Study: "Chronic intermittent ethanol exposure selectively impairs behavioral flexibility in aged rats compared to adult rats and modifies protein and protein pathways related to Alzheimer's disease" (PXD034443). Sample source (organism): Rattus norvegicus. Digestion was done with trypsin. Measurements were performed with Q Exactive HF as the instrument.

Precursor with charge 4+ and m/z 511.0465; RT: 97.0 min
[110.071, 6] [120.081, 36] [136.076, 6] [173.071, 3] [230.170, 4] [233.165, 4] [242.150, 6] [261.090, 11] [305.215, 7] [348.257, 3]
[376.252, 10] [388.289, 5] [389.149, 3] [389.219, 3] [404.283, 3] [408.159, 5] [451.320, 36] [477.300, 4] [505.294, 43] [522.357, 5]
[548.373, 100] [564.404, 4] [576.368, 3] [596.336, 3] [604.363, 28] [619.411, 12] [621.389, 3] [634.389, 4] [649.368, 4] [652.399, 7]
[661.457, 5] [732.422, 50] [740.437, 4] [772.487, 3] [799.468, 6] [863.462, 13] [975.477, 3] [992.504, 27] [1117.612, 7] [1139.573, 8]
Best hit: [TMTpro]-AEVQMEFIQLPK[TMTpro] [high]
Calculated mass: 2040.1575 Da
Precursor mass error: -0.3 ppm
Bond coverage: 10 of 11
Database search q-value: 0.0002
From protein: Microtubule-associated protein 2 (Map2, P15146)
Fragment assignments: 120.081 immonium F, 242.150 internal IQ, 261.090 internal ME, 305.215 intact tag, 348.257 a_1, 376.252 b_1, 389.149 internal QME, 389.219 internal FIQ, 408.159 internal MEF, 451.320 y_1, 477.300 a_2, 505.294 b_2, 548.373 y_2, 576.368 a_3, 604.363 b_3, 661.457 y_3, 732.422 b_4, 772.487 y_4-NH3, 863.462 b_5, 975.477 b_6-NH3, 992.504 b_6, 1139.573 b_7